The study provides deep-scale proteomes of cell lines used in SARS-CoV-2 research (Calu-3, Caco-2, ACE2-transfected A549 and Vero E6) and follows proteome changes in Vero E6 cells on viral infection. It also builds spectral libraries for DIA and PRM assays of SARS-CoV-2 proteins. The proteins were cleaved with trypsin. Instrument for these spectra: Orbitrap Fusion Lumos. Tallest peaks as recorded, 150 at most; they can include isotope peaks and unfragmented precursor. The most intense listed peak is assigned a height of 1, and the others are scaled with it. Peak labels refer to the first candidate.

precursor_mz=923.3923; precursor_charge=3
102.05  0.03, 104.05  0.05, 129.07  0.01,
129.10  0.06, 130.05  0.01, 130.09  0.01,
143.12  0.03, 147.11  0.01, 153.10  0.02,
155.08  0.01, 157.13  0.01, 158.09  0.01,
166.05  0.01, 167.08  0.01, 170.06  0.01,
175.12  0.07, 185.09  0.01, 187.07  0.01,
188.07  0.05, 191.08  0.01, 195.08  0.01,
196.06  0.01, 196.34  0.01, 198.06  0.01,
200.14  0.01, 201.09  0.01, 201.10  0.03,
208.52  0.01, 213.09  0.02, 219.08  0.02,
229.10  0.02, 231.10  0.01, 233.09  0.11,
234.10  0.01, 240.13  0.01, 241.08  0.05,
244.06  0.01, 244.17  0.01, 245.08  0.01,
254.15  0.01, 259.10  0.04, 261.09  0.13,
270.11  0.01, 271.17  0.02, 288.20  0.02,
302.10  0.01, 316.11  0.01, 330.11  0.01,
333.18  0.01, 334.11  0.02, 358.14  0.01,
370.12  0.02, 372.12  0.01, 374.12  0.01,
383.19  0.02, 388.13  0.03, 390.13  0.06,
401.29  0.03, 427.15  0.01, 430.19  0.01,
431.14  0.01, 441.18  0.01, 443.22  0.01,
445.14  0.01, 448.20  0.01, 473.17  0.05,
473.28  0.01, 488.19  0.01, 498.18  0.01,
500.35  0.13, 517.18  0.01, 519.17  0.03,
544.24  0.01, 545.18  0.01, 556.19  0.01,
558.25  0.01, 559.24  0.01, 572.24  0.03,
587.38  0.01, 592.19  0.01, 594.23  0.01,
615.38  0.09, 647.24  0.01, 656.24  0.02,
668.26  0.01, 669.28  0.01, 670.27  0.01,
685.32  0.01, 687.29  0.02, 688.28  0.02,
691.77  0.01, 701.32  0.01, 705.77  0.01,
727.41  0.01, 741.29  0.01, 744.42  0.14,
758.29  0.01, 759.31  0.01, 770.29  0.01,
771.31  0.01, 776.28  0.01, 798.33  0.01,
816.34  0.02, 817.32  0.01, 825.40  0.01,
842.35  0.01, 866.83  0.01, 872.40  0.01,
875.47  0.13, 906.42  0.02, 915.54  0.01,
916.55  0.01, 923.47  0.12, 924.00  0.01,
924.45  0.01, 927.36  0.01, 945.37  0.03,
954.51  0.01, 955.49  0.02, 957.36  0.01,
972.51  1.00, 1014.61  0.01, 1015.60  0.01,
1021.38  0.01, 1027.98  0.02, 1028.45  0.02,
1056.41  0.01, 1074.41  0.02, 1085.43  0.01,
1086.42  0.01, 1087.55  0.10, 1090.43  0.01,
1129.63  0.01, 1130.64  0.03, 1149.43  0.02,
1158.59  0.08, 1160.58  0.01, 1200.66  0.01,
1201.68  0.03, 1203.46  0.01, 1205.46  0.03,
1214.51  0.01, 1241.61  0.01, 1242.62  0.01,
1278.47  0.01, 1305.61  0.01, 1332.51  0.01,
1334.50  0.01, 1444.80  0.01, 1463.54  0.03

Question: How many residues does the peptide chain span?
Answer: Residues: 24.

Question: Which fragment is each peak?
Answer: 102.05 [E immonium] | 104.05 [M immonium] | 129.07 [internal GA] | 158.09 [y1-NH3] | 175.12 [y1] | 185.09 [internal DP-CO] | 187.07 [internal EG] | 191.08 [internal M[+15.9949]A-CO] | 200.14 [internal AK] | 201.10 [internal PM-CO] | 213.09 [internal DP] | 219.08 [internal M[+15.9949]A] | 229.10 [internal PM] | 233.09 [a2] | 234.10 [a2 isotope] | 245.08 [internal ED] | 261.09 [b2] | 271.17 [y2-NH3] | 288.20 [y2] | 302.10 [internal GED] | 316.11 [internal EEG] | 334.11 [internal M[+15.9949]AD] | 358.14 [internal PME] | 372.12 [b3-H2O] | 374.12 [internal EDE] | 390.13 [b3] | 401.29 [y3] | 430.19 [internal KGED] | 431.14 [internal GEDE] | 473.17 [internal DPME] | 500.35 [y4] | 519.17 [b4] | 572.24 [internal PMEDV] | 594.23 [b11-H2O^2] | 615.38 [y5] | 685.32 [internal PMEDVI] | 744.42 [y6] | 776.28 [b7] | 875.47 [y7] | 954.51 [y8-H2O] | 955.49 [y8-NH3] | 972.51 [y8] | 1087.55 [y9] | 1090.43 [b10] | 1158.59 [y10] | 1205.46 [b11] | 1305.61 [y11] | 1334.50 [b12] | 1463.54 [b13]

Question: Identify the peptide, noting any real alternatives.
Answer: MEEEEGAKGEDEEM[+15.9949]ADPMEDVIIR (firm)

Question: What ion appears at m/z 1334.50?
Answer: m/z 1334.50 represents b12, namely the first 12 residues (MEEEEGAKGEDE), charge 1+.

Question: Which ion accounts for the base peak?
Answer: The identity of the m/z 972.51 peak is y8: the last 8 residues (PMEDVIIR), charge 1+.

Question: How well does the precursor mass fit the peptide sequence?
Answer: The m/z should be 923.3910 in theory, so the error is +1.5 ppm.